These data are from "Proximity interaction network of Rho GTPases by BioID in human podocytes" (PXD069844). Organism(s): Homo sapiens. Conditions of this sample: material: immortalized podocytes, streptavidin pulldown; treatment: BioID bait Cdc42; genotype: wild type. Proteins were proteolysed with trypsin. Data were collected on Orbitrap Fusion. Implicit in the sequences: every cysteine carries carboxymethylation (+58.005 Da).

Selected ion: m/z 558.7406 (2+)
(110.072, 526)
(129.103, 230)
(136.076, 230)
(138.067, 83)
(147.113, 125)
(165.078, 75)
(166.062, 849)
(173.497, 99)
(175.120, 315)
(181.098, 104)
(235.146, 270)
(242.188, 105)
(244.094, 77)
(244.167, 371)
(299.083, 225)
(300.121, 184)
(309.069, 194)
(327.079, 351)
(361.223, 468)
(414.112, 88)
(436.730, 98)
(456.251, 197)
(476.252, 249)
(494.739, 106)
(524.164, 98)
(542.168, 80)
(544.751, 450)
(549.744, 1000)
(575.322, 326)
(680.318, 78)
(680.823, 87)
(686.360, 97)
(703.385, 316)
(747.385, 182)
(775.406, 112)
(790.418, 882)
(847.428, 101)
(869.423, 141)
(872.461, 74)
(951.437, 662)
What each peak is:
mz,ion
175.120,y1
361.223,y3
476.252,y4
575.322,y5
703.385,y6
790.418,y7
951.437,y8
166.062,b1
327.079,b2
414.112,b3
542.168,b4
686.360,y6-NH3
309.069,b2-H2O
524.164,b4-H2O
138.067,a1
299.083,a2
549.744,precursor-H2O(2+)
110.072,Imm-H
Shortlist: {"(+27.99)-HCSQVDSVR": "90%"}
Mods: formylation on the N-terminus
Calculated mass: 1115.4666 Da
Measured neutral mass: 1115.467 Da
Stretches of unproven order: S7-V8